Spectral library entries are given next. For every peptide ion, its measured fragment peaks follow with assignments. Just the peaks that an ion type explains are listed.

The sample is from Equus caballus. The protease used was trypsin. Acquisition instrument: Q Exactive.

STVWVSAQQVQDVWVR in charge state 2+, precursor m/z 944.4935
- 159.092(100) imm(W)
- 175.119(49) y(1)
- 258.160(35) internal-VW-CO
- 270.145(55) b(3)-H2O
- 286.155(34) internal-VW
- 288.156(19) b(3)
- 460.266(34) y(3)
- 474.235(26) b(4)
- 559.335(41) y(4)
- 901.489(15) y(7)
- 1029.546(17) y(8)
- 1157.605(20) y(9)
- 1228.641(22) y(10)
- 1315.674(78) y(11)
- 1414.738(19) y(12)
Certainty: confident, 99%

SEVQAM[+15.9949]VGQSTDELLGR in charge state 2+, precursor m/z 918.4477
- 175.119(42) y(1)
- 189.087(37) a(2)
- 217.082(100) b(2)
- 232.140(50) y(2)
- 316.150(30) b(3)
- 587.351(49) y(5)
- 890.458(39) y(8)
- 1075.535(84) y(10)
- 1174.604(43) y(11)
Certainty: confident, 99%